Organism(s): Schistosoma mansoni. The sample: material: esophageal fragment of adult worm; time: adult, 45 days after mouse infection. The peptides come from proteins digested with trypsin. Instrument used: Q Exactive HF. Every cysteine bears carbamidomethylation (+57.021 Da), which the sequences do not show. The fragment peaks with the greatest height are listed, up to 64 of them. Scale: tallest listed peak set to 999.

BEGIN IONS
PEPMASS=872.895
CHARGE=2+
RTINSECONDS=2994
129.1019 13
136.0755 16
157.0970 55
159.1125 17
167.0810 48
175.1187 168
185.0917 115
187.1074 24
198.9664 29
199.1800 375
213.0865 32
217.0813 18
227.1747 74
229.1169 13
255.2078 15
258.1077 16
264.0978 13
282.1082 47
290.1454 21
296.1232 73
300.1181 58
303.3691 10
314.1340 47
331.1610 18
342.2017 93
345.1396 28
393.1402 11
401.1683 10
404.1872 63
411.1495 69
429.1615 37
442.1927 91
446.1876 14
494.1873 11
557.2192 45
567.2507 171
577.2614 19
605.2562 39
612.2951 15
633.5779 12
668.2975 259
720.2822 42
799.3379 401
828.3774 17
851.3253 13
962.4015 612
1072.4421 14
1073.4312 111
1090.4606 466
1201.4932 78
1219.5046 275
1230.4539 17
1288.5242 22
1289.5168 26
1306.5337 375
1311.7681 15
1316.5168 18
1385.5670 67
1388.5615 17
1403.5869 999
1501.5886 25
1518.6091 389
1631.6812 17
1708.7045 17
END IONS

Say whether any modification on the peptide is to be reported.
No, none.

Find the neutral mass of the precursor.
Taking the proton mass 1.00728 off the m/z and then multiplying by 2 gives 1743.775 Da.

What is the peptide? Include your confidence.
IIDPSEQYMTYNDR
Confidence in the match: very high, 99%

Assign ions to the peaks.
  136.0755 imm. Y
  157.0970 internal PS-CO
  167.0810 internal PS-H2O
  175.1187 y1
  185.0917 internal PS
  199.1800 a2
  213.0865 internal DP
  217.0813 internal SE
  227.1747 b2
  229.1169 internal ID
  258.1077 internal EQ
  282.1082 internal DPS-H2O
  290.1454 y2
  296.1232 internal PSE-H2O
  300.1181 internal DPS
  314.1340 internal PSE
  342.2017 b3
  345.1396 internal SEQ
  393.1402 internal YND
  404.1872 y3
  429.1615 internal DPSE
  442.1927 internal PSEQ
  494.1873 internal TYND
  567.2507 y4
  605.2562 internal PSEQY
  668.2975 y5
  799.3379 y6
  962.4015 y7
  1072.4421 y8-H2O
  1073.4312 y8-NH3
  1090.4606 y8
  1201.4932 y9-H2O
  1219.5046 y9
  1288.5242 y10-H2O
  1289.5168 y10-NH3
  1306.5337 y10
  1385.5670 y11-H2O
  1403.5869 y11
  1501.5886 y12-NH3
  1518.6091 y12